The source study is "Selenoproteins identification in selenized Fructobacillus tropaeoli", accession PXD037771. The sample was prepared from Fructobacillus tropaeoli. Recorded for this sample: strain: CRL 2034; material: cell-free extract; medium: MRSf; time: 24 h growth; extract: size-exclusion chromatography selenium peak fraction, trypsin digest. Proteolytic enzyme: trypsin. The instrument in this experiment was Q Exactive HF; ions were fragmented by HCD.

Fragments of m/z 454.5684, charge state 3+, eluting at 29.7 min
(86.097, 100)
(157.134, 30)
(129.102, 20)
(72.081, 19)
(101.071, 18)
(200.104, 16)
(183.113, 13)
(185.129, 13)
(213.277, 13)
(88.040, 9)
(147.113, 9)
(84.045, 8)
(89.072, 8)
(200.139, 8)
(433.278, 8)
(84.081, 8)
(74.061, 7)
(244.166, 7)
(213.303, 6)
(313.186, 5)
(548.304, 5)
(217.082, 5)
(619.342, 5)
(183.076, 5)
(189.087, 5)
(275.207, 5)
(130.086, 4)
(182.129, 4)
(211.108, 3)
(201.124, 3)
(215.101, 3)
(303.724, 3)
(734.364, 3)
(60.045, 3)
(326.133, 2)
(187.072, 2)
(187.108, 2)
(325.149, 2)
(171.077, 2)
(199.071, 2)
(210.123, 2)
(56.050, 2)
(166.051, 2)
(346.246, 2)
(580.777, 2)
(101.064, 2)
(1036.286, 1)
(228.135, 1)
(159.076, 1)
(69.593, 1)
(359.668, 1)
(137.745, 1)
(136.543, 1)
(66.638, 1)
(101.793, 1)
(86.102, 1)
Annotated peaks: 147.113 is y1+ +K | 74.061 is y1++ | 275.207 is y2+ +K | 346.246 is y3+ +A | 433.278 is y4+ +S | 548.304 is y5+ +D | 619.342 is y6+ +A | 734.364 is y7+ +D | 185.129 is b2+ +LA | 313.186 is b3+ +Q | 129.102 is y1-H2O+ | 130.086 is y1-NH3+ | 580.777 is y11-NH3++ | 157.134 is a2+ | 159.076 is int(SA) | 187.072 is int(DA) | 187.108 is int(VD-CO) | 189.087 is int(DT-CO) | 199.071 is int(DT-H2O) | 200.104 is int(AQ) | 200.139 is int(AK) | 215.101 is int(VD) | 217.082 is int(DT) | 228.135 is int(QV) | 60.045 is immonium S | 72.081 is immonium V | 84.045 is immonium Q-NH3 | 84.081 is immonium K-NH3 | 86.097 is immonium L/I | 88.040 is immonium D | 101.071 is immonium Q
Peptide: LAQVDTDADSAKK
Confidence in the match: 99%
Molecular formula: C56H96N16O23
Mass error: -0.0 ppm
Intensity explained: 79%
Species: Fructobacillus tropaeoli
Observed mass: 1360.683 Da
Order not shown by the fragments: L1-A2, V4-T6